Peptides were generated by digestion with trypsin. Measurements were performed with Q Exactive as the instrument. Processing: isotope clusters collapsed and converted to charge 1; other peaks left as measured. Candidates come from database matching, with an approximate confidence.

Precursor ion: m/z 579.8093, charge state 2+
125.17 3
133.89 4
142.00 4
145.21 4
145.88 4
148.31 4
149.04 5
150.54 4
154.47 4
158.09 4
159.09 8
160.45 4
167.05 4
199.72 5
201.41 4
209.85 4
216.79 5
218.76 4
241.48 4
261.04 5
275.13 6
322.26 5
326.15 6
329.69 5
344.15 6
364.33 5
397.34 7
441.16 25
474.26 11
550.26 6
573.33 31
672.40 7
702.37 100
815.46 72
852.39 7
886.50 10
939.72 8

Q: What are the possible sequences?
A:
#1 GTNALEVLEGR (confidence 0.99)

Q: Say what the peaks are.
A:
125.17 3 ?
133.89 4 ?
142.00 4 ?
145.21 4 ?
145.88 4 ?
148.31 4 ?
149.04 5 ?
150.54 4 ?
154.47 4 ?
158.09 4 y1-NH3
159.09 8 ?
160.45 4 ?
167.05 4 ?
199.72 5 ?
201.41 4 ?
209.85 4 ?
216.79 5 ?
218.76 4 ?
241.48 4 ?
261.04 5 ?
275.13 6 ?
322.26 5 ?
326.15 6 b4-H2O
329.69 5 ?
344.15 6 b4
364.33 5 ?
397.34 7 ?
441.16 25 ?
474.26 11 y4
550.26 6 ?
573.33 31 y5
672.40 7 ?
702.37 100 y6
815.46 72 y7
852.39 7 ?
886.50 10 y8
939.72 8 ?

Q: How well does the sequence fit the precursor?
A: Against the calculated m/z of 579.8093, the error is 0.0 ppm.

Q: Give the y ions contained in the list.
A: y4, y5, y6, y7 and y8.

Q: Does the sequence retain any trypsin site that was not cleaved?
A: Missed cleavages: none.

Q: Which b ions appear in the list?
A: b4.